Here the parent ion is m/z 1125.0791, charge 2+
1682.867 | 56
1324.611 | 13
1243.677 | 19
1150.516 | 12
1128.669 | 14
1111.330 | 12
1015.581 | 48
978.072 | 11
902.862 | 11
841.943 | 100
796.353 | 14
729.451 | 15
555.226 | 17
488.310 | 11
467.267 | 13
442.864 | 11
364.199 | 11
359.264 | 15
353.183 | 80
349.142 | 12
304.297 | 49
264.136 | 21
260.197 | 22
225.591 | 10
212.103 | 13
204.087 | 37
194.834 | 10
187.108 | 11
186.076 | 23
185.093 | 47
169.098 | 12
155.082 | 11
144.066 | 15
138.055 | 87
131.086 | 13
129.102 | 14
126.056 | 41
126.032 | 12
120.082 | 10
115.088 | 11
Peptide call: DVPSPAPGGPMDINTALQEVLK, 0.90
Mods: none
Chemical formula: C98H161N25O33S
Calculated mass: 2248.1409 Da
Error: +1.2 ppm
Source protein: 40S ribosomal protein S12 (A0A913WST4)
Neutral mass: 2248.144 Da
Cleavage: one end was not made by the enzyme
Residues the ladder does not order: D1-A6, P7-M11, N14-A16, L17-Q18, L21-K22
Fragment ions: 841.943 [y16^2], 353.183 [int(PSPA)], 1682.867 [y16], 1015.581 [y9], 260.197 [y2], 1243.677 [y11], 555.226 [int(PGGPMD)], 729.451 [y6], 359.264 [y3], 1128.669 [y10], 129.102 [y1-H2O], 212.103 [int(PGG)], 488.310 [y4], 187.108 [a2]

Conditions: Sampled organism(s): Exaiptasia diaphana. Sample details: material: whole anemones; extract: TiO2 phosphopeptide enrichment after high pH fractionation. The proteins underwent trypsin digestion. Fragmentation technique: HCD.